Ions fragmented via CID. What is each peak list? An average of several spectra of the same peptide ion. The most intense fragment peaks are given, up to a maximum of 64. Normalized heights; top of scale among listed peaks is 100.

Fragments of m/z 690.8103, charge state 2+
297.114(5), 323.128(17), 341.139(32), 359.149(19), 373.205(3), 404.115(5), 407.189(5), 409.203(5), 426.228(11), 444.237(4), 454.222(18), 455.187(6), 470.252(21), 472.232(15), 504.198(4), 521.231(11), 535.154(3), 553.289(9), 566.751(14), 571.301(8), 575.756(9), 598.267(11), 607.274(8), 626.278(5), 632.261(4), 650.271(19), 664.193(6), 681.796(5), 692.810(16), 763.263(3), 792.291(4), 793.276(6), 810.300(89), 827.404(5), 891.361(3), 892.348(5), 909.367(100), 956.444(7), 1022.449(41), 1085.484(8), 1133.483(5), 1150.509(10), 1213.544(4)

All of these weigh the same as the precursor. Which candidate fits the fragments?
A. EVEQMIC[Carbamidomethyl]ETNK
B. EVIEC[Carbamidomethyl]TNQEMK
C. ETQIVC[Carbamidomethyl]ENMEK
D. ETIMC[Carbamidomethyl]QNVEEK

C - ETQIVC[Carbamidomethyl]ENMEK. Matched b and y ions per candidate: 1 for A, 2 for B, 13 for C and 3 for D.

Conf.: very strong, 99%
Fragment matches: 341.14: b3-H2O; 359.15: b3; 404.12: int(C[Carbamidomethyl]EN); 407.19: y3; 444.24: a4; 454.22: b4-H2O; 455.19: y7²⁺; 472.23: b4; 521.23: y4; 535.15: int(C[Carbamidomethyl]ENM); 553.29: b5-H2O; 566.75: y9-H2O²⁺; 571.30: b5; 575.76: y9²⁺; 626.28: y10²⁺; 632.26: y5-H2O; 650.27: y5; 681.80: precursor-H2O²⁺; 792.29: y6-H2O; 793.28: y6-NH3; 810.30: y6; 891.36: y7-H2O; 892.35: y7-NH3; 909.37: y7; 1022.45: y8; 1133.48: y9-NH3; 1150.51: y9